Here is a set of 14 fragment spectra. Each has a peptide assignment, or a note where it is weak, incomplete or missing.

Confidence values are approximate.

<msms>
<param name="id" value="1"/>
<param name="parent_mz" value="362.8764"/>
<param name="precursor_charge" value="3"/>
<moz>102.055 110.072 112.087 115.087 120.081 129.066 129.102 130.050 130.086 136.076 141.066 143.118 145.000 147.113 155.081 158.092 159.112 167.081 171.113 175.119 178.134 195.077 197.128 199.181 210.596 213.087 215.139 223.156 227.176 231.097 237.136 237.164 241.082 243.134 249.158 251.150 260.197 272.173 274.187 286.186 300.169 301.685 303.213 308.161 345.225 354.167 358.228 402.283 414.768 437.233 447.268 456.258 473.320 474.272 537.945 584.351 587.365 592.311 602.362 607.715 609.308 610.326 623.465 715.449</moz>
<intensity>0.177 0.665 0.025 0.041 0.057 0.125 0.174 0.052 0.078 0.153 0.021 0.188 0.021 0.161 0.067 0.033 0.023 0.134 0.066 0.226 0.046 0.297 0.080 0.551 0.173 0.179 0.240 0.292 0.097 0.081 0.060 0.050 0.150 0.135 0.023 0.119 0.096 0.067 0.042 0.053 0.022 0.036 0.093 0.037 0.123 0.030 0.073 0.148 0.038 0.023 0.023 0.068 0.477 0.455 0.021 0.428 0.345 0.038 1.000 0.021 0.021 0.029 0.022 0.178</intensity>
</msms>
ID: EELIEAVRK - 99%
Mods: none; Formula: C47H83N13O16; Intensity explained: 39%; Bonds covered: 7 of 8; Residues whose order the peaks leave open: none
Assigned peaks: 602.362 y_5; 473.320 y_4; 584.351 y_5-H2O; 715.449 y_6; 102.055 a_1; 129.102 y_1-H2O; 147.113 y_1; 241.082 b_2-H2O; 402.283 y_3; 303.213 y_2; 231.097 a_2; 130.086 y_1-NH3; 358.228 y_6++; 456.258 int(EAVR); 286.186 y_2-NH3; 237.164 y_4++; 414.768 y_7++; 301.685 y_5++; 354.167 b_3-H2O; 112.087 imm R-NH3

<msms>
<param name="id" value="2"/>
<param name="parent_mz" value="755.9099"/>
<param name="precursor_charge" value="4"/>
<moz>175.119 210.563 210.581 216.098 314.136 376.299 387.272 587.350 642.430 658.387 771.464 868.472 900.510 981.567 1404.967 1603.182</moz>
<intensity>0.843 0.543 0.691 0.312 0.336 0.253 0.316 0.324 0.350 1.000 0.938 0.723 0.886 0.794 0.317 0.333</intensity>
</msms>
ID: LGVNIEELLLSQPDTGEQALEIAEALVR - 90%
Mods: none; Formula: C132H222N34O46; Intensity explained: 72%; Bonds covered: 8 of 27; Residues whose order the peaks leave open: L1-L8, L10-L20, E24-A25, L26-V27
Assigned peaks: 658.387 y_6; 771.464 y_7; 900.510 y_8; 175.119 y_1; 981.567 b_9; 868.472 b_8; 314.136 int(PDT); 587.350 y_5; 387.272 y_3; 216.098 int(SQ)

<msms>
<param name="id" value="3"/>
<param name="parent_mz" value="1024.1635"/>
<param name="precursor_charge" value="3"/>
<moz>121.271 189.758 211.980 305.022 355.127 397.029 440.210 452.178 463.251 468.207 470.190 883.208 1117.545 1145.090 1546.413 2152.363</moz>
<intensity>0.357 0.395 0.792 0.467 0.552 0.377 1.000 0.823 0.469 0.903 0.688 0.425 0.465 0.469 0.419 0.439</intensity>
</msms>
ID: (pyro)-QDVGSMQVQGGALRDVTVESTFVGYSQTK - 60%
Assigned peaks: 452.178 b_5-H2O; 470.190 b_5; 463.251 y_4; 1117.545 y_10

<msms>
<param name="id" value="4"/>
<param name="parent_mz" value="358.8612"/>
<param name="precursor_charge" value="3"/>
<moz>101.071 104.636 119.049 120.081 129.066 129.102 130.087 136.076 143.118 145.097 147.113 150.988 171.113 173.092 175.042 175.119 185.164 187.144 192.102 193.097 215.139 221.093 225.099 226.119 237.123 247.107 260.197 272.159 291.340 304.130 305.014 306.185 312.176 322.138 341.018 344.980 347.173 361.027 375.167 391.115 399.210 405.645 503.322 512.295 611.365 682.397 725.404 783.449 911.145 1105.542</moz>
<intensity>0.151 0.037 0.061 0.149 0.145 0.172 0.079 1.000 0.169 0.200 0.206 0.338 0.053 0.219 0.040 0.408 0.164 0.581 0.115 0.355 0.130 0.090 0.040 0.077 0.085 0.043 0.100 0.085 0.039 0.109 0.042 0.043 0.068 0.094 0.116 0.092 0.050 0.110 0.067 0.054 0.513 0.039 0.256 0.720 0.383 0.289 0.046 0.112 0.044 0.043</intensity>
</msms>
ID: AGYTAVISHR - 99%
Mods: none; Formula: C47H75N15O14; Intensity explained: 62%; Bonds covered: 8 of 9; Residues whose order the peaks leave open: A1-G2
Assigned peaks: 136.076 imm Y; 512.295 y_4; 399.210 y_3; 175.119 y_1; 611.365 y_5; 193.097 int(GY-CO); 682.397 y_6; 173.092 int(TA); 145.097 int(TA-CO); 143.118 int(AV-CO); 101.071 a_2; 129.066 b_2; 783.449 y_7; 304.130 int(GYT-H2O); 322.138 int(GYT); 221.093 int(GY); 272.159 int(TAV); 312.176 y_2; 375.167 b_4-H2O; 171.113 int(AV); 306.185 y_5++; 225.099 int(SH)

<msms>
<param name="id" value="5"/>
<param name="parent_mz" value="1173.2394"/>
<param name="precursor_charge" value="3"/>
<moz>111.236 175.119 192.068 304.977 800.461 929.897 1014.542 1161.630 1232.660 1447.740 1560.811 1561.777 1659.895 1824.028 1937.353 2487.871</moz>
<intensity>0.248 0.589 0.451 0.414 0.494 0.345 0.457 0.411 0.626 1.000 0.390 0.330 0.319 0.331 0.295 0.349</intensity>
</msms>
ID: SAIANAEHNYEMDANNLVISQAFVDEGPTLKR - 90%
Mods: none; Formula: C151H237N43O52S; Intensity explained: 66%; Bonds covered: 8 of 31; Residues whose order the peaks leave open: S1-L17, S20-Q21, V24-D25, E26-K31
Assigned peaks: 1447.740 y_13; 1232.660 y_11; 175.119 y_1; 800.461 y_7; 1014.542 y_9; 1161.630 y_10; 1560.811 y_14; 929.897 b_17++; 1659.895 y_15

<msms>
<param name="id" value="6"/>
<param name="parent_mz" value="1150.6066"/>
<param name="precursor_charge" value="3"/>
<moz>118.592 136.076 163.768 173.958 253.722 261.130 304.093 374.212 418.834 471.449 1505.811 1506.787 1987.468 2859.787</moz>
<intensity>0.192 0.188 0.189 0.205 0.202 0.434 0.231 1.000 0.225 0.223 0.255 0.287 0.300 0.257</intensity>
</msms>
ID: LLM(ox)LTTGGTIASVEGENGLAPGVKADELLSYVSK - 60%
Assigned peaks: 374.212 b_3; 1505.811 y_14; 136.076 imm Y

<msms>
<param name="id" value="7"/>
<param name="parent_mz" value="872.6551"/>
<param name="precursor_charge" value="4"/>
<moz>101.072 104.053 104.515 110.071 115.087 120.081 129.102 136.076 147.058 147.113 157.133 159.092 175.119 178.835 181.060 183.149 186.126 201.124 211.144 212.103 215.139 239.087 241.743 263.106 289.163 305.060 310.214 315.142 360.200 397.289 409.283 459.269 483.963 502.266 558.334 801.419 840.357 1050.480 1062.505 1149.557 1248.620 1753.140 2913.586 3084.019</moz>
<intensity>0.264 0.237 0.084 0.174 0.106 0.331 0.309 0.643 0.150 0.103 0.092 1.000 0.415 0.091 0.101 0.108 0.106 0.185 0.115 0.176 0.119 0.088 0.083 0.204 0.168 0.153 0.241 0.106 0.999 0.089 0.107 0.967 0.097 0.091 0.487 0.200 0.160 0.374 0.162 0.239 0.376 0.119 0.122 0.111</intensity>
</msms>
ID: GKYDDNFPLVVWQTGSGTQSNMNM(ox)NEVVANR - 90%
Mods: oxidation on M24; Formula: C148H227N43O51S2; Intensity explained: 72%; Bonds covered: 12 of 30; Residues whose order the peaks leave open: G1-K2, Y3-F7, P8-L9, W12-M22, N23-M24, N25-E26
Assigned peaks: 159.092 imm W; 360.200 y_3; 459.269 y_4; 136.076 imm Y; 558.334 y_5; 175.119 y_1; 1248.620 b_11; 1050.480 b_9; 120.081 imm F; 101.072 imm Q; 310.214 int(PLV); 1149.557 b_10; 104.053 imm M; 801.419 y_7; 289.163 y_2; 1062.505 y_9; 840.357 b_7; 211.144 int(PL); 183.149 int(PL-CO); 409.283 int(PLVV); 186.126 b_2

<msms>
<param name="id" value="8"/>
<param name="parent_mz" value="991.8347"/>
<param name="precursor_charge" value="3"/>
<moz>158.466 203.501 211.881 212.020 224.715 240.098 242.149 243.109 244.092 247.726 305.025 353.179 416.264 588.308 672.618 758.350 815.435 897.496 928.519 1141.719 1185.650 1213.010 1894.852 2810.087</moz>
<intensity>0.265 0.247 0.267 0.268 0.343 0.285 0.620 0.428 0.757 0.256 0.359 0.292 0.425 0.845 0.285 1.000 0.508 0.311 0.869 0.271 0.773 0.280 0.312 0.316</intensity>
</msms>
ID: QQIQNYQSDIEVQDVGTVIQVGDGIAR - 60%
Assigned peaks: 758.350 b_6-NH3; 928.519 y_9; 588.308 y_6; 1185.650 y_12; 244.092 int(QD); 242.149 int(QI); 815.435 y_8; 243.109 int(QN); 416.264 y_4; 353.179 b_3-NH3; 240.098 b_2-NH3

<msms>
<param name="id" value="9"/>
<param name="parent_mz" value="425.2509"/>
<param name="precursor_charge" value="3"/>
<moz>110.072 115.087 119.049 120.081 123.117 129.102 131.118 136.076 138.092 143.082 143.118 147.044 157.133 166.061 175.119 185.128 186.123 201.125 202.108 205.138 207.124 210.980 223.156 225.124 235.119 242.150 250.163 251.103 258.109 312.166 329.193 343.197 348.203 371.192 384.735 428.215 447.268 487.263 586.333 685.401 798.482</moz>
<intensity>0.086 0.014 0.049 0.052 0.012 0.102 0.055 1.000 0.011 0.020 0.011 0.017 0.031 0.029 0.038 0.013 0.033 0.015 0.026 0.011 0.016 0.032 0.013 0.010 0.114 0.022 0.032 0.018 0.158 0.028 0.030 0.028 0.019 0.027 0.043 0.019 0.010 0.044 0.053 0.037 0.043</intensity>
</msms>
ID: IQPHLVVGTPGR - 99%
Mods: none; Formula: C57H96N18O15; Intensity explained: 16%; Bonds covered: 7 of 11; Residues whose order the peaks leave open: I1-Q2, P3-H4, G8-T9, P10-G11
Assigned peaks: 110.072 imm H; 586.333 y_6; 487.263 y_5; 798.482 y_8; 175.119 y_1; 685.401 y_7; 329.193 y_3; 312.166 y_3-NH3; 242.150 b_2; 225.124 b_2-NH3

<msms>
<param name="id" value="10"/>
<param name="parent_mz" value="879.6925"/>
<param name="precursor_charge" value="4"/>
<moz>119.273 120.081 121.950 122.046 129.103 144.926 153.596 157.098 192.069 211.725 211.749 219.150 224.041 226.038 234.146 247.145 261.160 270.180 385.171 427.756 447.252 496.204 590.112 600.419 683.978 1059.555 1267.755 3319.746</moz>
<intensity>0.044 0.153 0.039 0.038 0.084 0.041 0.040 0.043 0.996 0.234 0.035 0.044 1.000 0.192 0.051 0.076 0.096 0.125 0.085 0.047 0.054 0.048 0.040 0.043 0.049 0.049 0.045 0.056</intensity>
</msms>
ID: GVIFVEPGTEVYEGMIVGEHNRDNDLVVNVSK - 60%
Assigned peaks: 120.081 imm F; 270.180 b_3; 129.103 a_2; 447.252 y_4; 234.146 y_2; 157.098 b_2

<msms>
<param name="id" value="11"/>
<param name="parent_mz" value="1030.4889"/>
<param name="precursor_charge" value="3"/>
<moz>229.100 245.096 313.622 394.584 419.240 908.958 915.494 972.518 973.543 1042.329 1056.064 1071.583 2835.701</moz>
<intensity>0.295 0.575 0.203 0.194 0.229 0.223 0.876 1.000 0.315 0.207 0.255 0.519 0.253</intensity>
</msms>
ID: TPQSGFQMPNDPETPMIM(ox)VGPGTGIAPFR - 25% or TPQSGFQMPNDPETPM(ox)IMVGPGTGIAPFR - 15% or TPQSGFQM(ox)PNDPETPMIMVGPGTGIAPFR - 15%
The site of the modification is ambiguous.
Assigned peaks (best match): 972.518 y_10; 915.494 y_9; 1071.583 y_11; 229.100 int(MP); 419.240 y_3

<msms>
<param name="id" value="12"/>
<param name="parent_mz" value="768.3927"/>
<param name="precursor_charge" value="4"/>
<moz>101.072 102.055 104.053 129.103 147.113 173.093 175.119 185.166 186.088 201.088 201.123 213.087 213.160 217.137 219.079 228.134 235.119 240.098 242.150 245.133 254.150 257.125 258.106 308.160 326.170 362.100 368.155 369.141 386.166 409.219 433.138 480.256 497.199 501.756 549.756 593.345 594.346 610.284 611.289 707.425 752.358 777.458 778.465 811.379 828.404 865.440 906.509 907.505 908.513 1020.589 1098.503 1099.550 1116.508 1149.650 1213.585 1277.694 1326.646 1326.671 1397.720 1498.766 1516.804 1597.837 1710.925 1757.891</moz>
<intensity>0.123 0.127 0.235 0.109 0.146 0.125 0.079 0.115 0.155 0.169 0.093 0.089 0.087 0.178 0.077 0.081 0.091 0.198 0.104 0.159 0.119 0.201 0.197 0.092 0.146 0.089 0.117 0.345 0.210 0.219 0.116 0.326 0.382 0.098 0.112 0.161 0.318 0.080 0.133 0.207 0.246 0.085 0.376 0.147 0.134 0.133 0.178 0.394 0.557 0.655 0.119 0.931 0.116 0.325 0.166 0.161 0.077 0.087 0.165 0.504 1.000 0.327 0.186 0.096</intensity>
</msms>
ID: ETIQENLSNSLMLVTALNPHIGYENAAK - 90%
Mods: none; Formula: C133H216N36O45S; Intensity explained: 36%; Bonds covered: 13 of 27; Residues whose order the peaks leave open: E1-L7, S8-S10, L11-M12, G22-A27
Assigned peaks: 1099.550 y_10; 1498.766 y_14; 1597.837 y_15; 752.358 y_7; 104.053 imm M; 386.166 int(ENAA); 257.125 int(NAA); 1710.925 y_16; 1213.585 y_11; 1397.720 y_13; 811.379 b_7-NH3; 147.113 y_1; 326.170 b_3-H2O; 828.404 b_7; 865.440 y_8; 102.055 a_1; 101.072 imm Q; 1098.503 b_10-H2O; 1116.508 b_10; 129.103 y_1-H2O; 501.756 y_9++; 201.123 y_2-NH3; 213.087 b_2-H2O; 1326.671 y_12

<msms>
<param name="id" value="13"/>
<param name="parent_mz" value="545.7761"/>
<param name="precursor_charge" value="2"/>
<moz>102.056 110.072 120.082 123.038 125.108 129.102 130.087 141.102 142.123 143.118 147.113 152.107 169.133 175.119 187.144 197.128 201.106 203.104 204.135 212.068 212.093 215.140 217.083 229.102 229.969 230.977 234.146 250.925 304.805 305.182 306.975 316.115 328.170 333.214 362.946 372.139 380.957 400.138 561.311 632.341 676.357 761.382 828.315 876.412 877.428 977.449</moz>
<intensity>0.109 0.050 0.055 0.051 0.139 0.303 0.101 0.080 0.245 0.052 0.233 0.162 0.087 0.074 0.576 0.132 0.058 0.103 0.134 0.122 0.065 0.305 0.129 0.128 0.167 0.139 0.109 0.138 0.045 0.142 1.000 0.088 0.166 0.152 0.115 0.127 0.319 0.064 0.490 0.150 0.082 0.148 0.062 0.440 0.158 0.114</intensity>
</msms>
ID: LTDEAPMVSK - 99%
Mods: none; Formula: C46H79N11O17S; Intensity explained: 46%; Bonds covered: 8 of 9; Residues whose order the peaks leave open: P6-M7
Assigned peaks: 187.144 a_2; 561.311 y_5; 876.412 y_8; 215.140 b_2; 129.102 y_1-H2O; 147.113 y_1; 328.170 int(PMV); 333.214 y_3; 632.341 y_6; 761.382 y_7; 197.128 b_2-H2O; 977.449 y_9; 234.146 y_2; 102.056 imm E; 130.087 y_1-NH3; 316.115 int(DEA)

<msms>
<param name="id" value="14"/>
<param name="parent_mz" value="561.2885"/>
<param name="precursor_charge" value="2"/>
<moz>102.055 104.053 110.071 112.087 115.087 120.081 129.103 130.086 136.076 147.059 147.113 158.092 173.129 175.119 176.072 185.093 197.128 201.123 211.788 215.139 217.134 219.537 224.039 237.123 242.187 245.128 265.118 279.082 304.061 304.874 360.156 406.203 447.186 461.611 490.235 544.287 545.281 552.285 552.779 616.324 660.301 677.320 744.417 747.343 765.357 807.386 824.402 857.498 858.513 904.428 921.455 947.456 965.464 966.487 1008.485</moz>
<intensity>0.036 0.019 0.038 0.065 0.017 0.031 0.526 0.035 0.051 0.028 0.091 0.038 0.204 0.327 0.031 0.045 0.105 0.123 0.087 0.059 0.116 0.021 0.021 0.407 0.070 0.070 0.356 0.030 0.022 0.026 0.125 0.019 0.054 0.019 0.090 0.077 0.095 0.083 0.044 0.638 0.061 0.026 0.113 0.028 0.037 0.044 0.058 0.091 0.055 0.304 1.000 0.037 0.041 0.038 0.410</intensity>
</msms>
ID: ISPFDSSGRR - 99%
Mods: none; Formula: C47H76N16O16; Intensity explained: 49%; Bonds covered: 4 of 9; Residues whose order the peaks leave open: F4-R9
Assigned peaks: 921.455 y_8; 1008.485 y_9; 175.119 y_1; 904.428 y_8-NH3; 173.129 a_2; 360.156 int(PFD); 201.123 b_2; 217.134 int(PF-CO); 545.281 y_5-NH3; 552.285 prec-H2O++; 245.128 int(PF); 112.087 imm R-NH3; 660.301 y_6-NH3; 824.402 y_7; 447.186 int(SPFD); 185.093 int(SP); 552.779 prec-NH3++; 158.092 y_1-NH3; 947.456 b_9; 120.081 imm F

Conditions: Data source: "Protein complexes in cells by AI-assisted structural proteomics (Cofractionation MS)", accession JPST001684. The analysed material came from Bacillus subtilis subsp. subtilis str. 168. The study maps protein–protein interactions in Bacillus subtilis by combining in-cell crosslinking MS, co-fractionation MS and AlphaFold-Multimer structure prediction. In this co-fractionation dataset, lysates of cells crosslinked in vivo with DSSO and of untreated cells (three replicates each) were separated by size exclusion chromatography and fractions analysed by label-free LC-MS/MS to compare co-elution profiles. Peptides were produced with trypsin as the protease. Source instrument: Q Exactive.